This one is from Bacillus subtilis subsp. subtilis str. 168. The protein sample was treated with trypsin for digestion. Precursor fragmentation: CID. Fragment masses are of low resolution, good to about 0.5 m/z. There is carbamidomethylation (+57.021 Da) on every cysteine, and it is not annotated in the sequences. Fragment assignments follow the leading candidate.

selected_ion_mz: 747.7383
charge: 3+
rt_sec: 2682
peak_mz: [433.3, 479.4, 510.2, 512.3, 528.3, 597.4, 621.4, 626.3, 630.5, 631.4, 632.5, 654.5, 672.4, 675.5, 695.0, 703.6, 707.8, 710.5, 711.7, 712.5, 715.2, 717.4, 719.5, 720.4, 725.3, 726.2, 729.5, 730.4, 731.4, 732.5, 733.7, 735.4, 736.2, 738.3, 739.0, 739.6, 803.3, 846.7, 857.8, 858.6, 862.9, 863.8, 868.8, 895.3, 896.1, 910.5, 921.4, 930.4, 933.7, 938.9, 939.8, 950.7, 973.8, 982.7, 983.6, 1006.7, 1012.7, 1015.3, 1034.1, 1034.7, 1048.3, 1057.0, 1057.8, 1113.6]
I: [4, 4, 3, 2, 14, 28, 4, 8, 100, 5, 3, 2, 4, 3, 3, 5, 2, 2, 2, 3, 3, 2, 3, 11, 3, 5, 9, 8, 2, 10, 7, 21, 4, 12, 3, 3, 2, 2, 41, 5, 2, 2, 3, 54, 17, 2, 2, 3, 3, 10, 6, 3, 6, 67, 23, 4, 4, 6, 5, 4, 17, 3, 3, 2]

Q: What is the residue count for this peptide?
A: It has 19 residues.

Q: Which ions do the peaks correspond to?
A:
528.3  y4
630.5  y10^2+
597.4  b6
857.8  b15^2+
938.9  b16^2+
1048.3  b18^2+
982.7  b9 or b17^2+

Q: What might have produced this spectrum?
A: LVGIITNRDLRFISDYSMK
Confidence: confident

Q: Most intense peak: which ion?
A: m/z 630.5 = y10^2+; the last 10 residues (LRFISDYSMK), charge 2+.

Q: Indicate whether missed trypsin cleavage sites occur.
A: Yes, 2; the enzyme did not cut after R8 and R11.

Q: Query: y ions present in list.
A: y4 and y10.

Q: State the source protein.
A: Inosine-5'-monophosphate dehydrogenase (guaB, P21879), residues 134 to 152.